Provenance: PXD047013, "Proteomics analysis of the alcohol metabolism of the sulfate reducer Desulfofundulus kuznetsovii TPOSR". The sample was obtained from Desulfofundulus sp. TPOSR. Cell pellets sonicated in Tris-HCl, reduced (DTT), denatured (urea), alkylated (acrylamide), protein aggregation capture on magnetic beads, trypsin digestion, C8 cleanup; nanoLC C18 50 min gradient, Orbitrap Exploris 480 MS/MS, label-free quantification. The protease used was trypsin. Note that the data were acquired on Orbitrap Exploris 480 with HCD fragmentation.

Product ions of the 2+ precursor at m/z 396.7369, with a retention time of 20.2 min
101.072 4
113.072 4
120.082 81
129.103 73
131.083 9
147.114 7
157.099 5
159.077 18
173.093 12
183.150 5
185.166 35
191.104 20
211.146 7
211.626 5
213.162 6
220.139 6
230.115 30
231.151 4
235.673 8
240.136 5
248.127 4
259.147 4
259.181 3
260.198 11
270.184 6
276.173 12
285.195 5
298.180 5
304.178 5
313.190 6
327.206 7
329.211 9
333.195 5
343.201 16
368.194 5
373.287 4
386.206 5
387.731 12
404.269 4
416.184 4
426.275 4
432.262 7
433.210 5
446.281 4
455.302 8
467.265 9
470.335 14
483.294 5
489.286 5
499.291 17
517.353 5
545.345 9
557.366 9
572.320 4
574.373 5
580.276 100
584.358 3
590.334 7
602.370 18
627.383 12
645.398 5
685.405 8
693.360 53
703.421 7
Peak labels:
  191.104 y2
  248.127 y3
  645.398 y7
  276.173 b2
  333.195 b3
  432.262 b4
  545.345 b5
  602.370 b6
  703.421 b7
  173.093 y2-H2O
  230.115 y3-H2O
  343.201 y4-H2O
  499.291 y6-H2O
  627.383 y7-H2O
  259.147 b2-NH3
  584.358 b6-H2O
  685.405 b7-H2O
  404.269 a4
  517.353 a5
  574.373 a6
  387.731 precursor-H2O^2
  270.184 internal GVL
  285.195 internal KGV
  327.206 internal GVLG
  120.082 imm(F)
Best candidate: FKGVLGTA
Confidence: 0.99
Modified residues: none
Calculated monoisotopic mass: 791.4541 Da
Mass error: +6.4 ppm
Matched intensity: 39%
Bonds covered: 7 of 7
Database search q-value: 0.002
Source protein: Pyridine nucleotide-disulfide oxidoreductase (GFC01_07485, A0A6N7IQ26)
Protein positions: 329-336